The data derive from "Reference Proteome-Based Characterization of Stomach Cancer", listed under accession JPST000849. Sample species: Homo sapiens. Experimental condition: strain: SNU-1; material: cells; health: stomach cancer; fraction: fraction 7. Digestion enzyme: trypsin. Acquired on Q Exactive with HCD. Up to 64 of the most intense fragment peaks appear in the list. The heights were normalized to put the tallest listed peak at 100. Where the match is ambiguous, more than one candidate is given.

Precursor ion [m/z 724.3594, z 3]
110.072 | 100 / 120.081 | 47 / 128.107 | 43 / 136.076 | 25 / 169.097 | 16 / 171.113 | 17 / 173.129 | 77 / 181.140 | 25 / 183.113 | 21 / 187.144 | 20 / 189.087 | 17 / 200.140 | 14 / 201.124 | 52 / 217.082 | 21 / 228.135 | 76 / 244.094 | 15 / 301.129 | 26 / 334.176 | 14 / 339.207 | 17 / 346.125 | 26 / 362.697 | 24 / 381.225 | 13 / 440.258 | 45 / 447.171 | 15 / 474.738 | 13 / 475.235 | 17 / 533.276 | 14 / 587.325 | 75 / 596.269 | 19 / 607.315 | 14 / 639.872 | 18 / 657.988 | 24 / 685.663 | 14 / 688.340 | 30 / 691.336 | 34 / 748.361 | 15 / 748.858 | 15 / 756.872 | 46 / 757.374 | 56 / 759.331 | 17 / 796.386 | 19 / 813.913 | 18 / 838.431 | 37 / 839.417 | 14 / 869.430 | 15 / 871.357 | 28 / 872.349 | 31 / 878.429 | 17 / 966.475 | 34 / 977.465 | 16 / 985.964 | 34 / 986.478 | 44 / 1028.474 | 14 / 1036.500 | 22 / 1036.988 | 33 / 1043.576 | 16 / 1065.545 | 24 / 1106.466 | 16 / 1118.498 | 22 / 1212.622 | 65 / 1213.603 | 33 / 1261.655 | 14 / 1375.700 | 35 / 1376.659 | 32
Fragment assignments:
110.072 → imm(H)
120.081 → imm(F)
136.076 → imm(Y)
173.129 → a2
181.140 → y1
183.113 → b2-H2O
189.087 → internal-TS
200.140 → internal-VQ-CO
201.124 → b2
217.082 → internal-SE
228.135 → internal-VQ
301.129 → internal-HY
339.207 → y3
346.125 → internal-SEE
362.697 → y6^2
440.258 → y4
447.171 → internal-TSEE
474.738 → y8-H2O^2
475.235 → y8-NH3^2
533.276 → y9^2
587.325 → y5
688.340 → y11^2
691.336 → y17^3
748.361 → y12-NH3^2
748.858 → y12-NH3^2 M+1
756.872 → y12^2
757.374 → y12^2 M+1
796.386 → b7
838.431 → y7
869.430 → y14-NH3^2
966.475 → y8
977.465 → y16-NH3^2
985.964 → y16^2
1036.500 → y17^2
1065.545 → y9
1212.622 → y10
1375.700 → y11
Peptide matches:
  VTSEELHYFVQNHFTSAR[+6.0201] [99%]
Formula: C91[13C]6H141N27O30
Monoisotopic mass: 2170.0539 Da
Bonds covered: 13 of 17
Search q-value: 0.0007
Taxon: Homo sapiens